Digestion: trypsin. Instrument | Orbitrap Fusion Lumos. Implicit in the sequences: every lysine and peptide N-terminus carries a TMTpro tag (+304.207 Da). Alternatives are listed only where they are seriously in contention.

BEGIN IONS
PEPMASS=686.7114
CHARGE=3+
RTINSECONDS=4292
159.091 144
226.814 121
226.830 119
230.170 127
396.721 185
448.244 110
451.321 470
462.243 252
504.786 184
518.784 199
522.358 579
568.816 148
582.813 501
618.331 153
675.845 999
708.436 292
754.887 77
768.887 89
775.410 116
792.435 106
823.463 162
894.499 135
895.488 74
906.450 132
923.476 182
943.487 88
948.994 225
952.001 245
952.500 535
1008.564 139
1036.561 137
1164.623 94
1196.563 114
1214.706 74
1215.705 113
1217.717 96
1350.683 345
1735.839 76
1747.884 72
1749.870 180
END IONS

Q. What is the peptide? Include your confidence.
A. RMAEMIQADWAK
Confidence in the match: 0.99

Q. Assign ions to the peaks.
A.
451.32	y1
522.36	y2
708.44	y3
823.46	y4
894.50	y5
792.44	b4
396.72	b4^2+
923.48	b5
462.24	b5^2+
1036.56	b6
518.78	b6^2+
1164.62	b7
582.81	b7^2+
618.33	b8^2+
1350.68	b9
675.85	b9^2+
768.89	b10^2+
775.41	b4-NH3
906.45	b5-NH3
1008.56	a6
159.09	imm W

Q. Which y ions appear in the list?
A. y1, y2, y3, y4 and y5.

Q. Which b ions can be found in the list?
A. b4, b5, b6, b7, b8, b9 and b10.

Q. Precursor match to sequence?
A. Expected m/z 686.7089; deviation +3.7 ppm.